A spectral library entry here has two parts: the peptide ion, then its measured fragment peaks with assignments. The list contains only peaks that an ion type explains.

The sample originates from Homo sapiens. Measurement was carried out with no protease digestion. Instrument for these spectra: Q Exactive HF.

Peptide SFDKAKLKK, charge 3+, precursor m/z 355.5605
```
60.0447:0.811 "a1"
84.0807:0.863 "K-NH3 immonium"
86.0963:0.170 "L/I immonium"
88.0392:0.041 "D immonium"
101.1068:0.046 "K immonium"
120.0799:0.643 "F immonium"
130.0852:0.214 "y1-NH3"
147.1114:0.276 "y1"
207.1115:1.000 "a2"
235.1072:0.100 "b2"
257.1980:0.045 "y2-H2O"
275.2104:0.096 "y2"
313.2271:0.052 "internal AKL"
315.1717:0.036 "internal DKA"
328.2384:0.032 "internal KAK"
370.2896:0.041 "y3-H2O"
388.3004:0.084 "y3"
441.3311:0.091 "internal KAKL"
516.4033:0.046 "y4"
587.4418:0.169 "y5"
698.5022:0.096 "y6-NH3"
715.5340:0.188 "y6"
812.5536:0.076 "y7-H2O"
830.5663:0.239 "y7"
977.6431:0.100 "y8"
```
Certainty: 99%